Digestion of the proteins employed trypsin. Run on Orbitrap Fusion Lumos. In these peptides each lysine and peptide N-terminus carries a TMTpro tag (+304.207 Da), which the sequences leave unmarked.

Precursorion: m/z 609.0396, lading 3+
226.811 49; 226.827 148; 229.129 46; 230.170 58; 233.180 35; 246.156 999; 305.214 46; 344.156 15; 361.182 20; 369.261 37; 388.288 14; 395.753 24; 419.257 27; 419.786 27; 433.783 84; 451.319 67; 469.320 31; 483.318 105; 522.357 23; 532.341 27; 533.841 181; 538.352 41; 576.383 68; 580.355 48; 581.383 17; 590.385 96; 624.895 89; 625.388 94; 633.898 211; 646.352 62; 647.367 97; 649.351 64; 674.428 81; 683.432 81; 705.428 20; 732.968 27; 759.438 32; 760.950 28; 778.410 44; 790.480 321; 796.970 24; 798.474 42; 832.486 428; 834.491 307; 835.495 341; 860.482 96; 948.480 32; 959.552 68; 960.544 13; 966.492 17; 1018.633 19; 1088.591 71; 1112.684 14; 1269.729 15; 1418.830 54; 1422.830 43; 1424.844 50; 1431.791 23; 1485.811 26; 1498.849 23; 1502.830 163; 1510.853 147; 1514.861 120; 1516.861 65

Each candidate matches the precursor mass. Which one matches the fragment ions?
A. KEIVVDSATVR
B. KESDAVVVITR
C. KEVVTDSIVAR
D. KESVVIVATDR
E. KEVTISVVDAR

Candidate E.

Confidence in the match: 99%
Matched peaks:
246.156 → y2 +AR
361.182 → y3 +D
646.352 → y6 +SVV
759.438 → y7 +I
860.482 → y8 +T
959.552 → y9 +V
1088.591 → y10 +E
369.261 → b1²⁺ +K
433.783 → b2²⁺ +E
483.318 → b3²⁺ +V
533.841 → b4²⁺ +T
590.385 → b5²⁺ +I
633.898 → b6²⁺ +S
683.432 → b7²⁺ +V
732.968 → b8²⁺ +V
790.480 → b9²⁺ +D
229.129 → y2-NH3
344.156 → y3-NH3
581.383 → b5-H2O²⁺
624.895 → b6-H2O²⁺
625.388 → b6-NH3²⁺
674.428 → b7-H2O²⁺
305.214 → intact tag